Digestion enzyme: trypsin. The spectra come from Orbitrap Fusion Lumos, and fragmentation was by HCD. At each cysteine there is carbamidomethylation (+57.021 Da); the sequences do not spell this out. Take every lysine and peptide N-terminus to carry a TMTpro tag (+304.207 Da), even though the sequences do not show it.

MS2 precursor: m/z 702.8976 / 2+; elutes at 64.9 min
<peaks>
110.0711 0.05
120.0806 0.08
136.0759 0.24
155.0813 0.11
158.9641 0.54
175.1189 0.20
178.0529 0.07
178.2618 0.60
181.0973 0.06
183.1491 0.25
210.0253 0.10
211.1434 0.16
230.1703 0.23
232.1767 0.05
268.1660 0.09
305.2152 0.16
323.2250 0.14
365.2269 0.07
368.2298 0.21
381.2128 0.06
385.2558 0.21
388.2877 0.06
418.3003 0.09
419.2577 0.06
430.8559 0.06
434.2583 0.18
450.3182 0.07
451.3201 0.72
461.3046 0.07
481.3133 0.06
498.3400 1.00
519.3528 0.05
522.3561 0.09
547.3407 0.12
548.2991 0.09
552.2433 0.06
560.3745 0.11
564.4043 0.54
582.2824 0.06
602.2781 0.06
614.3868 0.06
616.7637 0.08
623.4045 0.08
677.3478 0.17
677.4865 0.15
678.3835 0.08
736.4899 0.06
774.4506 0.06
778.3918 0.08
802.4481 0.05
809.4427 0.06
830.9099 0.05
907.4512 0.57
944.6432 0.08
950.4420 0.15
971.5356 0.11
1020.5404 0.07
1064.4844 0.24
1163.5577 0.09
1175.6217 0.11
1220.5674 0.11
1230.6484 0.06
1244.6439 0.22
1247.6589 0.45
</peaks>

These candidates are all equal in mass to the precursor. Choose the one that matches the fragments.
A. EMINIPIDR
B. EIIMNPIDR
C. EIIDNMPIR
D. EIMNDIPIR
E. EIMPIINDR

It is D, EIMNDIPIR. Matched ions (b and y): 5 for A, 5 for B, 7 for C, 9 for D and 6 for E.

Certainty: almost certain
Peak annotations: 175.1189 y1+; 305.2152 cleaved tag; 368.2298 y3-NH3+; 385.2558 y3+; 434.2583 b1+; 481.3133 y4-NH3+; 498.3400 y4+; 547.3407 b2+; 678.3835 b3+; 907.4512 b5+; 971.5356 y8+; 1020.5404 b6+